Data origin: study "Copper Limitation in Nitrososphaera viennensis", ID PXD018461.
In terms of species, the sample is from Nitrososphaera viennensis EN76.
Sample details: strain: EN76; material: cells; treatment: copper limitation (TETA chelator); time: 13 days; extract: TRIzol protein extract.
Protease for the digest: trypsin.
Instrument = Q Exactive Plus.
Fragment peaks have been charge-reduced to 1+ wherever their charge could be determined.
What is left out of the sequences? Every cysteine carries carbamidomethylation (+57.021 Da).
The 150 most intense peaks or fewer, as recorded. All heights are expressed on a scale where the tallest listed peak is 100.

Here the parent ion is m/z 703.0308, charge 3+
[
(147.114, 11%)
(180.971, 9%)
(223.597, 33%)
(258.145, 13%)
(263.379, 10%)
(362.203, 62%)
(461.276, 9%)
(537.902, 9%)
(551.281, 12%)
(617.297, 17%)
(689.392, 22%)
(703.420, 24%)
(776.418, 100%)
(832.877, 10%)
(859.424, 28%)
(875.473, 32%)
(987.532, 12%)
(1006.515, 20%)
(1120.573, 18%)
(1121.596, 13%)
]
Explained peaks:
  147.114 y1 +K
  362.203 y3 +SQ
  461.276 y4 +V
  689.392 y6 +DI
  776.418 y7 +S
  875.473 y8 +V
  1006.515 y9 +M
  1120.573 y10 +N
  617.297 b5
  859.424 b7 +EL
  987.532 b8 +K
  551.281 b9(2+) +N
  258.145 y2-NH3
Proposed sequence: KMLEDELKNMVSDIVSQK
Confidence: secure
Modifications: none
Elemental formula: C89H155N23O31S2
Species: Nitrososphaera viennensis
Observed mass: 2106.071 Da
Residues the ladder does not order: K1-D5, E6-L7, D13-I14, S16-Q17